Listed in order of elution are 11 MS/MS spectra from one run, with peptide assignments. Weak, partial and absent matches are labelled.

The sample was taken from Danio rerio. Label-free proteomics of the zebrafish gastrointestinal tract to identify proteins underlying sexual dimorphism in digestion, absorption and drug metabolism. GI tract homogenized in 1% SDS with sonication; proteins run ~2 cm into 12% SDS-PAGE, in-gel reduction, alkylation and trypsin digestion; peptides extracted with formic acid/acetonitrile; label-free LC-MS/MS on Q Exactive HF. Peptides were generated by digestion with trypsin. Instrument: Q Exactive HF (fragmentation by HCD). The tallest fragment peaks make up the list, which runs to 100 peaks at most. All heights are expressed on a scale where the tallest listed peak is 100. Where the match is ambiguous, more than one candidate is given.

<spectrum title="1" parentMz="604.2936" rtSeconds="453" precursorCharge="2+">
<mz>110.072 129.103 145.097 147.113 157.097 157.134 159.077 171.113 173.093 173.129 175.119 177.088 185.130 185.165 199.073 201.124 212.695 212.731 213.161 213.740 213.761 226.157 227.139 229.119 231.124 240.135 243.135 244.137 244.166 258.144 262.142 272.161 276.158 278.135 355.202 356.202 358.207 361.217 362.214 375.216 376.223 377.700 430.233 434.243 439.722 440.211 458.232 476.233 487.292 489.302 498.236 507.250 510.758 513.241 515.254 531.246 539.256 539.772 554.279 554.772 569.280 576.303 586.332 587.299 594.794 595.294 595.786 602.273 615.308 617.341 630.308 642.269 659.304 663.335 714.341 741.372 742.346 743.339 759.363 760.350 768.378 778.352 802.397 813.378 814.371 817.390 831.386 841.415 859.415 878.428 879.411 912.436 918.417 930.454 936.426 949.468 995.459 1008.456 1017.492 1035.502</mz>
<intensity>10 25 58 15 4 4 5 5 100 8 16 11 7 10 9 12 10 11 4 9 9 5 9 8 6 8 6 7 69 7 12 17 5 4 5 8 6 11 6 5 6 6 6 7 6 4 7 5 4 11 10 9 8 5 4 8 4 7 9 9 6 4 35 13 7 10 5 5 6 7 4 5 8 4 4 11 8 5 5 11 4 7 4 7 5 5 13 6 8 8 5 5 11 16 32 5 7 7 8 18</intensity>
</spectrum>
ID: TAVGTDKEQTAS
Chance of being right: 99%
Also possible: none
Calculated mass: 1206.5728 Da; Intensity explained: 46%; Observed mass: 1206.573 Da; Termini: one end was not made by the enzyme
Identified fragments:
129.103 → internal-VG-CO
145.097 → a_2
157.097 → internal-VG
159.077 → y_2-H2O
171.113 → internal-AV
173.093 → b_2
177.088 → y_2
240.135 → internal-KE-H2O
244.166 → a_3
258.144 → internal-KE
272.161 → b_3
278.135 → y_3
430.233 → b_5
440.211 → y_8++
507.250 → b_10-H2O++
595.294 → prec-H2O++
595.786 → prec-NH3++
663.335 → y_6
760.350 → y_7-H2O
778.352 → y_7
802.397 → b_8
879.411 → y_8
912.436 → b_9-H2O
918.417 → y_9-H2O
930.454 → b_9
936.426 → y_9
1017.492 → y_10-H2O
1035.502 → y_10

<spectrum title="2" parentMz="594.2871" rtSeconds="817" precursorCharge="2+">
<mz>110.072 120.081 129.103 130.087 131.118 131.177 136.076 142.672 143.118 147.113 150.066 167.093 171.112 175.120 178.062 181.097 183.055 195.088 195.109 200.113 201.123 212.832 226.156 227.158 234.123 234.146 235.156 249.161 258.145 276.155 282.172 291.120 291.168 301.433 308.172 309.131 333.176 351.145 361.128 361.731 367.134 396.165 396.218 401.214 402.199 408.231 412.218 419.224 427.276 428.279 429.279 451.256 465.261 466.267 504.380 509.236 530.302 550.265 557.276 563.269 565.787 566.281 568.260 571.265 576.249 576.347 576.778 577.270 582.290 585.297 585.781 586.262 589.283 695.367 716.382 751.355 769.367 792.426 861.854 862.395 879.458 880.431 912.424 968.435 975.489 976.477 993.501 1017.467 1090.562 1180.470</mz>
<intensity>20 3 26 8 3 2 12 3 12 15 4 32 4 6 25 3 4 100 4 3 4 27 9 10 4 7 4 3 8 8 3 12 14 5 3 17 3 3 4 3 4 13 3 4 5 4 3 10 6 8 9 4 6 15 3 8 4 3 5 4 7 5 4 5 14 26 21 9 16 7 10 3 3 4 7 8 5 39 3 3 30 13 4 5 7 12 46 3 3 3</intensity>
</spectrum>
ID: GHNSPLYQGSK
Chance of being right: 90%
Also possible: none
Calculated mass: 1186.5731 Da; Intensity explained: 56%; Observed mass: 1186.560 Da; Termini: one end was not made by the enzyme
Identified fragments:
110.072 → imm(H)
129.103 → y_1-H2O
130.087 → y_1-NH3
136.076 → imm(Y)
147.113 → y_1
167.093 → a_2
195.088 → b_2
234.146 → y_2
291.120 → b_3-H2O
291.168 → y_3
309.131 → b_3
396.165 → b_4
401.214 → y_4-H2O
402.199 → y_4-NH3
412.218 → internal-NSPL
419.224 → y_4
557.276 → y_10-NH3++
565.787 → y_10++
582.290 → y_5
585.297 → prec-H2O++
585.781 → prec-NH3++
589.283 → b_6-NH3
695.367 → y_6
751.355 → b_7-H2O
769.367 → b_7
792.426 → y_7
879.458 → y_8
975.489 → y_9-H2O
976.477 → y_9-NH3
993.501 → y_9

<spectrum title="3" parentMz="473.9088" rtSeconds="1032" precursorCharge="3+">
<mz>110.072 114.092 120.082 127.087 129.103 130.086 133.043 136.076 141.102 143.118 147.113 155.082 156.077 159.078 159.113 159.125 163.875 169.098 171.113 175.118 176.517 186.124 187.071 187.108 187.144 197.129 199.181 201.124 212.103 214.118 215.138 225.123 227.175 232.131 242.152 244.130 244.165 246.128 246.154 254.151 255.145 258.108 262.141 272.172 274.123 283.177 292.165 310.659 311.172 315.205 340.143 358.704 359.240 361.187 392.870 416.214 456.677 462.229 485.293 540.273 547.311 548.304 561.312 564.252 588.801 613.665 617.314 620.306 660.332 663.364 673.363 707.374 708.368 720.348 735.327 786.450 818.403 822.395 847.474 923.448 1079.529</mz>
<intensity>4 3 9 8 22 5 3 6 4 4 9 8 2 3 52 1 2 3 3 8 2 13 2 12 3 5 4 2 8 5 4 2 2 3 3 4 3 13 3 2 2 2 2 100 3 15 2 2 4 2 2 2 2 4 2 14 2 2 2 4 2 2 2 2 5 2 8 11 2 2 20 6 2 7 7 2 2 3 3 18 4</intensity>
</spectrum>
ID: SVGPGVTDYKPGDK
Chance of being right: 99%
Also possible: none
Calculated mass: 1418.7042 Da; Intensity explained: 39%; Observed mass: 1418.705 Da; Termini: one end was not made by the enzyme
Identified fragments:
129.103 → y_1-H2O
130.086 → y_1-NH3
136.076 → imm(Y)
147.113 → y_1
159.113 → a_2
169.098 → b_2-H2O
187.108 → b_2
212.103 → internal-GPG
244.130 → b_3
254.151 → internal-VGP
262.141 → y_2
283.177 → internal-KPG
311.172 → internal-VGPG
392.870 → y_11+++
416.214 → y_4
462.229 → y_8++
540.273 → y_10++
588.801 → y_11++
617.314 → y_12++
707.374 → y_6
822.395 → y_7
923.448 → y_8

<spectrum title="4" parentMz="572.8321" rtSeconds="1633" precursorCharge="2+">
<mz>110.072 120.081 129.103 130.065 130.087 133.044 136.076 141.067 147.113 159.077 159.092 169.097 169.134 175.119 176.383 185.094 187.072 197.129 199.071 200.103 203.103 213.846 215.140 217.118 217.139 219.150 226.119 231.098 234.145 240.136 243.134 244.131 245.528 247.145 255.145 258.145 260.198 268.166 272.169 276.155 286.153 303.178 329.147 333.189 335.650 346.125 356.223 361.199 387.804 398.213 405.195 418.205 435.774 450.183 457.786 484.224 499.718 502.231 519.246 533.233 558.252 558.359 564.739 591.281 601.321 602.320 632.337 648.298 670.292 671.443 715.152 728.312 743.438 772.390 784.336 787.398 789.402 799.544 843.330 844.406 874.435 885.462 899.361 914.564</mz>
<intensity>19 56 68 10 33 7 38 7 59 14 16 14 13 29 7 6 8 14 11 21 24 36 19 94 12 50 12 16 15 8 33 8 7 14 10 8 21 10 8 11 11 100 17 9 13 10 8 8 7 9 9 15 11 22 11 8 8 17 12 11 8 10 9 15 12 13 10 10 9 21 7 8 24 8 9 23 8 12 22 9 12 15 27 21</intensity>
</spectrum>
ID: TEDKLNALIK
Chance of being right: 99%
Also possible: none
Calculated mass: 1143.6499 Da; Intensity explained: 22%; Observed mass: 1143.650 Da; Termini: one end was not made by the enzyme
Identified fragments:
129.103 → y_1-H2O
130.087 → y_1-NH3
147.113 → y_1
203.103 → a_2
231.098 → b_2
260.198 → y_2
346.125 → b_3
457.786 → y_8++
558.359 → y_5
671.443 → y_6
772.390 → b_7
799.544 → y_7
885.462 → b_8
914.564 → y_8

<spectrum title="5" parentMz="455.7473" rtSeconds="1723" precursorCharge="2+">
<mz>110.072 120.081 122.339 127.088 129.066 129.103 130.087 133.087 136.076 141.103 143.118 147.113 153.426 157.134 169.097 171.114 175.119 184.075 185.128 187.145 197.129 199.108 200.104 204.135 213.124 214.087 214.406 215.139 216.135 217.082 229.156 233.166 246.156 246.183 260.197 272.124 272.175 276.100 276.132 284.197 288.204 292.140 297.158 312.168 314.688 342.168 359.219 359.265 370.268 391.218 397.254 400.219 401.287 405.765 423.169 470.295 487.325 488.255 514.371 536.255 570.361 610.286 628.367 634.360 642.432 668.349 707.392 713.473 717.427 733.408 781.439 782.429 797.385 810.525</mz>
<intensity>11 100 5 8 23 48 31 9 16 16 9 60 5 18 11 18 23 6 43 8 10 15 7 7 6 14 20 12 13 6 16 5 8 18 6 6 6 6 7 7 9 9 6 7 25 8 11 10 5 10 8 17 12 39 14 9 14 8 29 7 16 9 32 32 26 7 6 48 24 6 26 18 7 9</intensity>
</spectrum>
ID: GAFM[Oxidation]QLVK selected as M+1
Chance of being right: 99%
Also possible: none
Calculated mass: 908.4790 Da; Intensity explained: 41%; Observed mass: 909.480 Da (M+1 peak)
Identified fragments:
120.081 → imm(F)
129.066 → b_2
129.103 → y_1-H2O
130.087 → y_1-NH3
147.113 → y_1
229.156 → y_2-NH3
246.183 → y_2
276.132 → b_3
359.219 → y_6-CH4SO++
359.265 → y_3
391.218 → y_6++
423.169 → b_4
470.295 → y_4-NH3
487.325 → y_4
488.255 → internal-M[Oxidation]QLV
536.255 → internal-FM[Oxidation]QL
570.361 → y_5-CH4SO
634.360 → y_5
717.427 → y_6-CH4SO
781.439 → y_6

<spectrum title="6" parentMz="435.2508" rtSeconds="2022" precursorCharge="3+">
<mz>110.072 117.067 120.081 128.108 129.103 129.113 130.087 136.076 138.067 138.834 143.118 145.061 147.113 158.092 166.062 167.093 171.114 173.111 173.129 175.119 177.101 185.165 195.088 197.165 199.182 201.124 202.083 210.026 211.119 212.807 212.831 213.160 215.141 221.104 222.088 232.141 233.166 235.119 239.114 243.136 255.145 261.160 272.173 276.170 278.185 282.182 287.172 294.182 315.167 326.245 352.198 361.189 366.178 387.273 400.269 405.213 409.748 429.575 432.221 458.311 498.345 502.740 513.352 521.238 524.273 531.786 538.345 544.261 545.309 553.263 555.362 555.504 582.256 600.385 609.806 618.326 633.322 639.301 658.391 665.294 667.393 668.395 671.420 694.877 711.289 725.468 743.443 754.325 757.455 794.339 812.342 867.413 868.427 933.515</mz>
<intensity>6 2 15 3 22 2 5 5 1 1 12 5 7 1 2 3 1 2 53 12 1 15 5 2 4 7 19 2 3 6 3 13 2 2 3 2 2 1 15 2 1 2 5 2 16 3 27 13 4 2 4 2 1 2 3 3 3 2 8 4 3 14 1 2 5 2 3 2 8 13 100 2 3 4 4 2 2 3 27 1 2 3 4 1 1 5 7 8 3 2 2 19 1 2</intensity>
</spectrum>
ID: KIEN[Deamidated]FASLKPR
Chance of being right: 90%
Also possible: none
Calculated mass: 1302.7296 Da; Intensity explained: 10%; Observed mass: 1302.731 Da
Identified fragments:
120.081 → imm(F)
129.113 → imm(R)
158.092 → y_1-NH3
175.119 → y_1
235.119 → b_4-NH3++
255.145 → y_2-NH3
272.173 → y_2
400.269 → y_3
409.748 → y_7++
429.575 → prec-NH3+++
513.352 → y_4
531.786 → y_9++
600.385 → y_5
633.322 → b_5
671.420 → y_6
933.515 → y_8

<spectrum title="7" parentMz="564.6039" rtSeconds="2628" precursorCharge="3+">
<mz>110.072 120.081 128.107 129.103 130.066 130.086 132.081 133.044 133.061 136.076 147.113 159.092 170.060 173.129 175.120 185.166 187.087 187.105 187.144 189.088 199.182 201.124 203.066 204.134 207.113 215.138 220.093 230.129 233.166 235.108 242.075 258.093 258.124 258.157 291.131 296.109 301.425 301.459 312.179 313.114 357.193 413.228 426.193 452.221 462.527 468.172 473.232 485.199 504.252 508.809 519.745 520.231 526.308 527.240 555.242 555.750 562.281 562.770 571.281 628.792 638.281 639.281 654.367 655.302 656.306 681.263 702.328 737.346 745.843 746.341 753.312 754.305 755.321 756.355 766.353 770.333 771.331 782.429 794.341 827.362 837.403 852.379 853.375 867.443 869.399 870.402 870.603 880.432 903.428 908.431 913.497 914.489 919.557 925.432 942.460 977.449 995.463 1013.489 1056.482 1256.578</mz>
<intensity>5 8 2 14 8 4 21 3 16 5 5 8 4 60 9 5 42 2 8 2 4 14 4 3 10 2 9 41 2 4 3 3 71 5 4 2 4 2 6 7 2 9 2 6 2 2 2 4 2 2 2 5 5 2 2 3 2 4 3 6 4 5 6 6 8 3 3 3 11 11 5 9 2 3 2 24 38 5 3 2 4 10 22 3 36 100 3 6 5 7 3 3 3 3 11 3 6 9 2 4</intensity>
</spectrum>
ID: TVSFDQAC[Carbamidomethyl]QQLTHR selected as M+1
Chance of being right: 99%
Also possible: none
Calculated mass: 1689.7893 Da; Intensity explained: 23%; Observed mass: 1690.790 Da (M+1 peak)
Identified fragments:
110.072 → imm(H)
120.081 → imm(F)
133.044 → imm(C(cam))
173.129 → a_2
175.120 → y_1
201.124 → b_2
207.113 → y_3++
312.179 → y_2
413.228 → y_3
526.308 → y_4
562.281 → y_9-H2O++
562.770 → y_9-NH3++
571.281 → y_9++
628.792 → y_10++
654.367 → y_5
702.328 → y_11++
745.843 → y_12++
746.341 → y_12++ 13C
782.429 → y_6
925.432 → y_7-NH3
942.460 → y_7
1013.489 → y_8
1256.578 → y_10

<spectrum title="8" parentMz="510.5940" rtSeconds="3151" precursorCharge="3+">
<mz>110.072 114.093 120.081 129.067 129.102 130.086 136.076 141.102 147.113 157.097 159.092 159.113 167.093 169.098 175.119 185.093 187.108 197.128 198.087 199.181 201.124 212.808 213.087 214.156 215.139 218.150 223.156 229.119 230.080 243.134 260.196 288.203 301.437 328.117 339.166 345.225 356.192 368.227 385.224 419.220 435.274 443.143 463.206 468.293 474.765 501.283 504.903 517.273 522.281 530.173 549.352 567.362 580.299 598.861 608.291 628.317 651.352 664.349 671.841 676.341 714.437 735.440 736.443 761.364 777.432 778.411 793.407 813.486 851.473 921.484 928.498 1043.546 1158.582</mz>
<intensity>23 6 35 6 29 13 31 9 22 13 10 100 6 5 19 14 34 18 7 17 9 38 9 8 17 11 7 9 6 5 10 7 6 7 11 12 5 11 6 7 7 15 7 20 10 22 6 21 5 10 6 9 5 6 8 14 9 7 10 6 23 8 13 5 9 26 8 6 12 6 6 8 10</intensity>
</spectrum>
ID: SVSPDDDVFVHLAK selected as M+1
Chance of being right: 99%
Also possible: none
Calculated mass: 1527.7569 Da; Intensity explained: 42%; Observed mass: 1528.760 Da (M+1 peak)
Identified fragments:
110.072 → imm(H)
120.081 → imm(F)
129.102 → y_1-H2O
130.086 → y_1-NH3
147.113 → y_1
159.113 → a_2
169.098 → b_2-H2O
187.108 → b_2
201.124 → y_2-NH3
218.150 → y_2
328.117 → internal-PDD
419.220 → y_11+++
443.143 → internal-PDDD
468.293 → y_4
522.281 → y_9++
567.362 → y_5
628.317 → y_11++
671.841 → y_12++
714.437 → y_6
1043.546 → y_9
1158.582 → y_10

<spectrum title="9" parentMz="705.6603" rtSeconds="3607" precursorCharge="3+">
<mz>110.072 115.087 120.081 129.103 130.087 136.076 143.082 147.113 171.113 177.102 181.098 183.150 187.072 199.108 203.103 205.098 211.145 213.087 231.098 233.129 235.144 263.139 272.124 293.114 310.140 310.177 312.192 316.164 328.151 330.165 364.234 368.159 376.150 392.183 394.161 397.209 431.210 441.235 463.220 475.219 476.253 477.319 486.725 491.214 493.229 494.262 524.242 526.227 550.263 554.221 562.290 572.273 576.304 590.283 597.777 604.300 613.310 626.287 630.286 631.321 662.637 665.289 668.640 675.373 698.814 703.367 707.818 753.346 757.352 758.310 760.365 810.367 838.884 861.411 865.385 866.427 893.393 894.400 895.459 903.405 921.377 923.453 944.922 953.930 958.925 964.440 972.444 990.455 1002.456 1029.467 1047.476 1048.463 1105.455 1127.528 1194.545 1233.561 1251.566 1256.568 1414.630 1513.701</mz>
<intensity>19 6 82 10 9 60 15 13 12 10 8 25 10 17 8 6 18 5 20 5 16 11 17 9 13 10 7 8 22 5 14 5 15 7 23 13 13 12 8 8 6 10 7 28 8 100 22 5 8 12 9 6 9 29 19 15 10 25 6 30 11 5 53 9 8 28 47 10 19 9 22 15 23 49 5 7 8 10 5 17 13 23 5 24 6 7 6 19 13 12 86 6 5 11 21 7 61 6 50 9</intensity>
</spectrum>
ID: no reliable match
Observed mass: 2113.959 Da

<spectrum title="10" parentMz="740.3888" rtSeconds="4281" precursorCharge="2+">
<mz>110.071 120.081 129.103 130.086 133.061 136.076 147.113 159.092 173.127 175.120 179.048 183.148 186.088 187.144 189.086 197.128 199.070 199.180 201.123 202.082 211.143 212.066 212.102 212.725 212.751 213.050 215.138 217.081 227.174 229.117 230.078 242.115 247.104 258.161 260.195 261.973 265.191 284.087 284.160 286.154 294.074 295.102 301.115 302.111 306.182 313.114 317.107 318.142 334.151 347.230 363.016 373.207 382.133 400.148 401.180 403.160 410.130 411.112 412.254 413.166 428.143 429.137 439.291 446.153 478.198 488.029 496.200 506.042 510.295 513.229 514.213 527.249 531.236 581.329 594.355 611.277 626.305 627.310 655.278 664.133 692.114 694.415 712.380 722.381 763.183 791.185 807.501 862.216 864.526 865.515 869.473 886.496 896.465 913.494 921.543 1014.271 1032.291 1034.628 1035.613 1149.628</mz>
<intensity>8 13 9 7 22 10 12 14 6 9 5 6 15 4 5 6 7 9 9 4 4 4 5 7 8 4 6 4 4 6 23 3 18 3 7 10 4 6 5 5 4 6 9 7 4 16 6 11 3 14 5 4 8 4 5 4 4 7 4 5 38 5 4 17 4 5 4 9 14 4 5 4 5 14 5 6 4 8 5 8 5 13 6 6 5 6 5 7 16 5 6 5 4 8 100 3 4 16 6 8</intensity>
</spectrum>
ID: ESNDIGGLLAYSLK
Chance of being right: 99%
Also possible: none
Calculated mass: 1478.7617 Da; Intensity explained: 39%; Observed mass: 1478.763 Da; Termini: one end was not made by the enzyme
Identified fragments:
129.103 → y_1-H2O
130.086 → y_1-NH3
136.076 → imm(Y)
147.113 → y_1
189.086 → a_2
199.070 → b_2-H2O
217.081 → b_2
260.195 → y_2
313.114 → b_3-H2O
317.107 → internal-SND
347.230 → y_3
428.143 → b_4-H2O
446.153 → b_4
510.295 → y_4
581.329 → y_5
694.415 → y_6
807.501 → y_7
864.526 → y_8
921.543 → y_9
1034.628 → y_10

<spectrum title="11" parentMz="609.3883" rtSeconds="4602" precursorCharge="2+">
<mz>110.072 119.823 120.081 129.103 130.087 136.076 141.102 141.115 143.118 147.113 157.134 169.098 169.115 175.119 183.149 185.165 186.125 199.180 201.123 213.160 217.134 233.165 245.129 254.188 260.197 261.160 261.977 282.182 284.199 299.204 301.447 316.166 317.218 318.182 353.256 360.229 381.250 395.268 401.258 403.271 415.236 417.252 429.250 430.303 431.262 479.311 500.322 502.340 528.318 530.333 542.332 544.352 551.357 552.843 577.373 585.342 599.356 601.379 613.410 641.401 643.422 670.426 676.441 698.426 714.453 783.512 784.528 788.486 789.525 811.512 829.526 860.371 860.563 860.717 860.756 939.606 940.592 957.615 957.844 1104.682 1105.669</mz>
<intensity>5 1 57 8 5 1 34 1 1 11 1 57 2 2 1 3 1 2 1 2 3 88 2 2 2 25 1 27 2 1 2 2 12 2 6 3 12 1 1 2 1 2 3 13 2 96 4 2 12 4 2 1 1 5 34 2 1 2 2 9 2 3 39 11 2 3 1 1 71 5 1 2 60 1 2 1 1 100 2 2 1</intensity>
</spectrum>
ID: IFPALVFLGLK
Chance of being right: 99%
Also possible: none
Calculated mass: 1216.7584 Da; Intensity explained: 90%; Observed mass: 1216.762 Da; Termini: one end was not made by the enzyme
Identified fragments:
120.081 → imm(F)
129.103 → y_1-H2O
130.087 → y_1-NH3
141.102 → internal-PA-CO
147.113 → y_1
169.098 → internal-PA
185.165 → internal-LV-CO
213.160 → internal-LV
217.134 → internal-FP-CO
233.165 → a_2
245.129 → internal-FP
260.197 → y_2
261.160 → b_2
282.182 → internal-PAL
284.199 → internal-ALV
316.166 → internal-FPA
317.218 → y_3
318.182 → internal-FLG
360.229 → internal-LVF
381.250 → internal-PALV
395.268 → y_7++
401.258 → a_4
417.252 → internal-VFLG
429.250 → b_4
430.303 → y_4
479.311 → y_9++
528.318 → internal-PALVF
542.332 → b_5
552.843 → y_10++
577.373 → y_5
613.410 → a_6
641.401 → b_6
676.441 → y_6
789.525 → y_7
860.563 → y_8
940.592 → y_9-NH3
957.615 → y_9
1104.682 → y_10